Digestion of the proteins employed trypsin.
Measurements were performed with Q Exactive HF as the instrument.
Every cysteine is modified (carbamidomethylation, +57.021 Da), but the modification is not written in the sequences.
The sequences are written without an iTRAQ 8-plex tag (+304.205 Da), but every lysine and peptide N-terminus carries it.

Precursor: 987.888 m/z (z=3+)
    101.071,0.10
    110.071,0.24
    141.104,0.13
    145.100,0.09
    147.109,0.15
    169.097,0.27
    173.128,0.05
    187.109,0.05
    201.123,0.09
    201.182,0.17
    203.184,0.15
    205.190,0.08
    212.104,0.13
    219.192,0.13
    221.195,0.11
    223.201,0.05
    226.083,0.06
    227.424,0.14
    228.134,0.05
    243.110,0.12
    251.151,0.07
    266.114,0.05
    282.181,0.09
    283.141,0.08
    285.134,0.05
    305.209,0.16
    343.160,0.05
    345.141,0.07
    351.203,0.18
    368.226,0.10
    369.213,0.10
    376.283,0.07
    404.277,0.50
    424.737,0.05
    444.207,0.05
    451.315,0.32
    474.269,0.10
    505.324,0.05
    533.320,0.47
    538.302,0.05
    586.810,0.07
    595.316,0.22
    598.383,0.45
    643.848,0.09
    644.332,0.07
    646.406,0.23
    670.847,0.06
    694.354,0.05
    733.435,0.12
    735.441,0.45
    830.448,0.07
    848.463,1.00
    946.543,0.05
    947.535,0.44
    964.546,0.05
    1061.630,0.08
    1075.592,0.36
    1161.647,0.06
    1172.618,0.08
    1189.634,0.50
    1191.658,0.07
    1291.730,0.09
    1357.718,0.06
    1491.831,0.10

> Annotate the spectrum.
y1 = 451.315, y2 = 598.383, y3 = 735.441, y3++ = 368.226, y6 = 1061.630, y8 = 1291.730, y10 = 1491.831, b1 = 404.277, b2 = 533.320, b3 = 646.406, b4 = 733.435, b5 = 848.463, b6 = 947.535, b7 = 1075.592, b8 = 1189.634, b10 = 1357.718, b5-H2O = 830.448, b8-NH3 = 1172.618, a1 = 376.283, a2 = 505.324, int. PA = 169.097, int. LS-CO = 173.128, int. LS = 201.123, int. NP = 212.104, int. VQ = 228.134, int. QN = 243.110, int. LH = 251.151, int. PAI = 282.181, int. NPA = 283.141, int. HF = 285.134, int. DVQ = 343.160, int. TEN = 345.141, int. PAIS = 369.213, int. TENV = 444.207, immonium Q = 101.071, immonium H = 110.071, intact tag = 305.209

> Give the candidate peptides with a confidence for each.
VELSDVQNPAISITENVLHFK
How sure: almost certain

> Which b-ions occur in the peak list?
b1, b2, b3, b4, b5, b6, b7, b8 and b10.

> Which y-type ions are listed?
y1, y2, y3, y6, y8 and y10.

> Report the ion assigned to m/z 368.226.
For m/z 368.226, the assignment is y3++: the last 3 residues (HFK), charge 2+.

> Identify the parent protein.
Very-long-chain (3R)-3-hydroxyacyl-CoA dehydratase (HACD3, A0A8C2P9V8), residues 23 to 43.